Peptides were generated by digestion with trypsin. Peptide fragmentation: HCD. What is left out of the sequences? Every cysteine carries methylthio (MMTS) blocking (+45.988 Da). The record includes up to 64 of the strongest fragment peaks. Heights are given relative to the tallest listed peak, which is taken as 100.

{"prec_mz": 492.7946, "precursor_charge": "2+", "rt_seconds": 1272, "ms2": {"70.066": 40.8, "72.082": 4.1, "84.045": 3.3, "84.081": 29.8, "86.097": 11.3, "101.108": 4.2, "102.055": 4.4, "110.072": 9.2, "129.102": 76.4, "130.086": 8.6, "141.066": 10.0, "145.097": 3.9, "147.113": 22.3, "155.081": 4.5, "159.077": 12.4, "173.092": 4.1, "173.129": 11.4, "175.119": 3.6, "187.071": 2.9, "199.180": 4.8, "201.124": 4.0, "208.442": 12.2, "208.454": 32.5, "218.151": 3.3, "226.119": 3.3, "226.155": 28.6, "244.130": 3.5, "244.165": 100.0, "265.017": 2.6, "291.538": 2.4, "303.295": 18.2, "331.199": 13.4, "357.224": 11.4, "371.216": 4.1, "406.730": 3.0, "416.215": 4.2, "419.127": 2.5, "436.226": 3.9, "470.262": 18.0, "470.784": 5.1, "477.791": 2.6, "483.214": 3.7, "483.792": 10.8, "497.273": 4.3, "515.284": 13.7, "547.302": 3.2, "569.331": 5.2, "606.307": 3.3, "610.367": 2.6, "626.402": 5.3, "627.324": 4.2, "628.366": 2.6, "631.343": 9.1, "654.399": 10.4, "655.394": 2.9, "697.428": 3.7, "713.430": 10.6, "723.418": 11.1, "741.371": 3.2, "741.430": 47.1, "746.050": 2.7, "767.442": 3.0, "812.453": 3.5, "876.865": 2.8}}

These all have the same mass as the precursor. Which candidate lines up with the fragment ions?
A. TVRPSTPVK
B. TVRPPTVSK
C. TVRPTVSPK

C

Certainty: 98%
Explained peaks:
70.066  imm(P)
72.082  imm(V)
84.081  imm(K-NH3)
101.108  imm(K)
129.102  y1-H2O
130.086  y1-NH3
147.113  y1
173.129  a2
201.124  b2
226.155  y2-H2O
244.165  y2
331.199  y3
357.224  b3
371.216  b7^2
483.792  parent-H2O^2
626.402  a6
628.366  y6
654.399  b6
713.430  a7
723.418  b7-H2O
741.430  b7
767.442  y7-NH3